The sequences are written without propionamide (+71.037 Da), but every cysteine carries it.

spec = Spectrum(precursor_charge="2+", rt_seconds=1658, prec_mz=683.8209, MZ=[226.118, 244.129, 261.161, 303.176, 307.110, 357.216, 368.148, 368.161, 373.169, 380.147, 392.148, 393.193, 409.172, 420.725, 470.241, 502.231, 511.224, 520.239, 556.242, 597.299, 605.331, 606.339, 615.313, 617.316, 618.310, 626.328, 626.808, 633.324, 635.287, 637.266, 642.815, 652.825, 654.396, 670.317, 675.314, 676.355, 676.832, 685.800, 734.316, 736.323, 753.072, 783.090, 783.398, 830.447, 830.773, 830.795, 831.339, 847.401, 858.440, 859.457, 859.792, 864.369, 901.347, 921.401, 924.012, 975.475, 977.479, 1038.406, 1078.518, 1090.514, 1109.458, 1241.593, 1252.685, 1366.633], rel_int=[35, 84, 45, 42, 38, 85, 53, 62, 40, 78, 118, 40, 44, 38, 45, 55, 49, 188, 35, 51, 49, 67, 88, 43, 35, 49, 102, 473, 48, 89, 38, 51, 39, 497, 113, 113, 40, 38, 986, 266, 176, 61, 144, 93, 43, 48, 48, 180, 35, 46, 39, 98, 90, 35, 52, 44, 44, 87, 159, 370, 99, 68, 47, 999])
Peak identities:
393.193,y3 +M[Oxidation]AR
637.266,y5 +ED
734.316,y6 +P
847.401,y7 +L
975.475,y8 +K
1090.514,y9 +D
392.148,b3 +FED
520.239,b4 +K
633.324,b5 +L
670.317,y6-CH4SO
783.398,y7-CH4SO
502.231,b4-H2O
615.313,b5-H2O
605.331,a5
675.314,precursor-NH3²⁺
1366.633,precursor
357.216,int. DKL
Interpretation: FEDKLPEDM[Oxidation]AR 99%
Molecular formula: C58H91N15O21S
Monoisotopic mass: 1365.6235 Da
Mass error: +2.8 ppm
Explained intensity: 60%
Bonds covered: 6 of 10
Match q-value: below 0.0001
From protein: Serine/threonine-protein kinase MRCK beta (CDC42BPB, Q9Y5S2)
Observed mass: 1365.627 Da

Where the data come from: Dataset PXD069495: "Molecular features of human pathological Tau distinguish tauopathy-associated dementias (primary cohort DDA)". Sample: Homo sapiens. Experimental condition: material: cerebral cortex; clinical group: chronic traumatic encephalopathy; extract: sarkosyl-insoluble fraction. The proteins were cleaved with trypsin. These spectra were measured on timsTOF Pro.